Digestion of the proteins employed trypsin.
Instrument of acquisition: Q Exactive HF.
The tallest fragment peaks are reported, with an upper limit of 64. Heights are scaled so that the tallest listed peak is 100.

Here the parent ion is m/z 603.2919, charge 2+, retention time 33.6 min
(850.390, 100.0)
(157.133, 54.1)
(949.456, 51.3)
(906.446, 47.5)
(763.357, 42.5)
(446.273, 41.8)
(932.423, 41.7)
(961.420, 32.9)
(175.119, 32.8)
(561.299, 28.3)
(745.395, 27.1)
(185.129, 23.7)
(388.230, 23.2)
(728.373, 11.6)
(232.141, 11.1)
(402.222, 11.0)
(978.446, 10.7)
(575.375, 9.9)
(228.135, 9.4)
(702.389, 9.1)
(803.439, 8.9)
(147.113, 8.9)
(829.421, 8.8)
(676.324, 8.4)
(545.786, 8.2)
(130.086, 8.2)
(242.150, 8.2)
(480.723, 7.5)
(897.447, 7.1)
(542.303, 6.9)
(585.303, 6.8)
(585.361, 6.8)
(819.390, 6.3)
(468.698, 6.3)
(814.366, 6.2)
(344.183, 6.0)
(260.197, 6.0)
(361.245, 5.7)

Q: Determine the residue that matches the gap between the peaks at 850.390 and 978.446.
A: Gap 128.056: glutamine (Q), residue mass 128.059.

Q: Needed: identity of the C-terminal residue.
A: Arginine, i.e. R.

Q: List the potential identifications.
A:
1) GGLQSSDDGTLR, near certain

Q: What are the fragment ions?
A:
175.119  y1
228.135  b3
242.150  internal-LQ
446.273  y4
480.723  y9-H2O^2+
561.299  y5
676.324  y6
763.357  y7
850.390  y8
961.420  y9-NH3
978.446  y9

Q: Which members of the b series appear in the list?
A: b3.